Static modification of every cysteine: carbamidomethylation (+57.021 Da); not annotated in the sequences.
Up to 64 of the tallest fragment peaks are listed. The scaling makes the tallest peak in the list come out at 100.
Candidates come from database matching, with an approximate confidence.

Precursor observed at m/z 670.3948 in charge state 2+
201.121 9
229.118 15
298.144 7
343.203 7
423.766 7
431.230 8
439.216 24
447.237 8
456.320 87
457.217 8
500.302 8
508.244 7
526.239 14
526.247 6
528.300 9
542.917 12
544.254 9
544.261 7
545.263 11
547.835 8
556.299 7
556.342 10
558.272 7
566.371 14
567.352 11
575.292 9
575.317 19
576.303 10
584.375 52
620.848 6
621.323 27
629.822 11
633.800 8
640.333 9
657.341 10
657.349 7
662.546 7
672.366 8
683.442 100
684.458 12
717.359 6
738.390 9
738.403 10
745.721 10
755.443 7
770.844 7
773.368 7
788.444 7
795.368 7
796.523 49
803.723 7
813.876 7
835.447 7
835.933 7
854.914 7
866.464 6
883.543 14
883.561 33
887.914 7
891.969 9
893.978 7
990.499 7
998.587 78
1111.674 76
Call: EVLDSLVQPVIK 0.99
Mods: none | Elemental formula: C61H106N14O19 | Theoretical neutral mass: 1338.7759 Da | Precursor mass error: -0.6 ppm | Bond coverage: 7 of 11 | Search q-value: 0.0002
Ion assignments:
a2	201.121
b2	229.118
b4-18	439.216
y4	456.320
b5-18	526.247
b5	544.261
y10-17^2+	547.835
y10^2+	556.342
y5-17	567.352
y5	584.375
b6	657.349
y6	683.442
b7-18	738.403
y7	796.523
b8-18	866.464
y8	883.561
y9	998.587
y10	1111.674

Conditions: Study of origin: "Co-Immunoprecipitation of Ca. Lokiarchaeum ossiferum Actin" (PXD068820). Organism: Candidatus Lokiarchaeum ossiferum. Protease for the digest: trypsin. Source instrument: timsTOF HT.